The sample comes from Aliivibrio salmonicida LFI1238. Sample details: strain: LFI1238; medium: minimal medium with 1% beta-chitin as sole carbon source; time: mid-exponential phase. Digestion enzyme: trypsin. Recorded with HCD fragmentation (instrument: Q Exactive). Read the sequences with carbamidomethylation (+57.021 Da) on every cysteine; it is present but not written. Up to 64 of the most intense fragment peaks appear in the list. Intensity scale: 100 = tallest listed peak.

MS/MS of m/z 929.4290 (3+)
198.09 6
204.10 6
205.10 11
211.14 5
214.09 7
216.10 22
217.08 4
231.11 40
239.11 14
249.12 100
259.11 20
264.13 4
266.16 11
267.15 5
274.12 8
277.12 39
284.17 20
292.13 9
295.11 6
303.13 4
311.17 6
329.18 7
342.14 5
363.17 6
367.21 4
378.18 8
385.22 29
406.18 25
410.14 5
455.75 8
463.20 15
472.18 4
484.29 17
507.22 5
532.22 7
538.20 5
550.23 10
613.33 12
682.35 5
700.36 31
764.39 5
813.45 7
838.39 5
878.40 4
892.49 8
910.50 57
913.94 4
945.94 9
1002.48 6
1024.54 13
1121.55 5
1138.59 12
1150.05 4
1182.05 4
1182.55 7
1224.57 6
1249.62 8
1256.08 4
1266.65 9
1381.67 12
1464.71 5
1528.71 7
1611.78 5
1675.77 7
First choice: EFFGSSQLSQFM[Oxidation]DQNNPLSEVTHK
Conf.: confident, 99%
Molecular formula: C121H180N32O42S
Intensity explained: 87%
Organism: Aliivibrio salmonicida
Peak labels:
* 284.17 = y2
* 385.22 = y3
* 484.29 = y4
* 613.33 = y5
* 700.36 = y6
* 813.45 = y7
* 910.50 = y8
* 455.75 = y8^2
* 1024.54 = y9
* 1138.59 = y10
* 1266.65 = y11
* 1381.67 = y12
* 1528.71 = y13
* 1675.77 = y14
* 838.39 = y14^2
* 945.94 = y16^2
* 1002.48 = y17^2
* 1182.05 = y21^2
* 277.12 = b2
* 266.16 = y2-H2O
* 367.21 = y3-H2O
* 682.35 = y6-H2O
* 892.49 = y8-H2O
* 1121.55 = y10-NH3
* 1249.62 = y11-NH3
* 1464.71 = y13-CH4SO
* 1611.78 = y14-CH4SO
* 913.94 = y16-CH4SO^2
* 1150.05 = y21-CH4SO^2
* 259.11 = b2-H2O
* 406.18 = b3-H2O
* 463.20 = b4-H2O
* 550.23 = b5-H2O
* 878.40 = b8-H2O
* 249.12 = a2
* 198.09 = int. SQ-H2O
* 205.10 = int. FG
* 211.14 = int. PL
* 216.10 = int. SQ
* 217.08 = int. SE
* 239.11 = int. TH
* 274.12 = int. FGS-H2O
* 292.13 = int. FGS
* 295.11 = int. FM[Oxidation]
* 303.13 = int. SSQ
* 311.17 = int. SQL-H2O
* 329.18 = int. SQL
* 363.17 = int. SQF
* 410.14 = int. FM[Oxidation]D
* 472.18 = int. DQNN
* 538.20 = int. QFM[Oxidation]D
* 1182.55 = y21^2 M+1